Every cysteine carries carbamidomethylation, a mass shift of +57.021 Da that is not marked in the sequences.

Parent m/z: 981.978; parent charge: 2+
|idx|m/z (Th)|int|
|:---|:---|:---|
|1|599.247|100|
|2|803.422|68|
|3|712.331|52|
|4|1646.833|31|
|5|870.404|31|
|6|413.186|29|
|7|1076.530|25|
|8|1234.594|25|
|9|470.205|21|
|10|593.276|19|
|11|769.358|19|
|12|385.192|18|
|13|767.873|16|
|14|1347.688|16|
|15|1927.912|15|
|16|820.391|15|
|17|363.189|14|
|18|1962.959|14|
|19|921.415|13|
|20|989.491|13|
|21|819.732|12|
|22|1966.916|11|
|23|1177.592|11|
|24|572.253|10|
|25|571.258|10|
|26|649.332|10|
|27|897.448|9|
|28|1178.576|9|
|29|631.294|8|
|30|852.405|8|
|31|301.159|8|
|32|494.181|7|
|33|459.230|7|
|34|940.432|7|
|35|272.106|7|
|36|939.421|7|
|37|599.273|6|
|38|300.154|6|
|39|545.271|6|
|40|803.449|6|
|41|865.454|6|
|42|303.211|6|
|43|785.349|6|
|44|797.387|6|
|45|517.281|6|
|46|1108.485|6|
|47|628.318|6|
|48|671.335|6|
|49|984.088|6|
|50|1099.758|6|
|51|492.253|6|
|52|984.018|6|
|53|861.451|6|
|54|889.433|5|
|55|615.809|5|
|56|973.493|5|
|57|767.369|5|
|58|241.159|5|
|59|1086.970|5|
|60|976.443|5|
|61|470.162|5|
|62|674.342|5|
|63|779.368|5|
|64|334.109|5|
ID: CGVIGEIGTSWPITESEK (confidence 99%)
Molecular formula: C85H135N21O30S
Calculated monoisotopic mass: 1961.9404 Da
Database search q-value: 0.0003
Marked peaks: 300.154 IGE internal, 363.189 y_3, 593.276 y_5, 674.342 y_12²⁺, 767.369 y_14²⁺, 803.422 y_7, 989.491 y_8, 1076.530 y_9, 1177.592 y_10, 1234.594 y_11, 1347.688 y_12, 1646.833 y_15, 1962.959 precursor

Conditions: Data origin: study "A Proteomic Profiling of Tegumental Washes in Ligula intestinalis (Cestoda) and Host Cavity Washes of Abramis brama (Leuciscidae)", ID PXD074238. The sample: extract: PBS wash with protease inhibitors. Peptides were produced with trypsin as the protease. Mass spectrometer used: timsTOF Pro.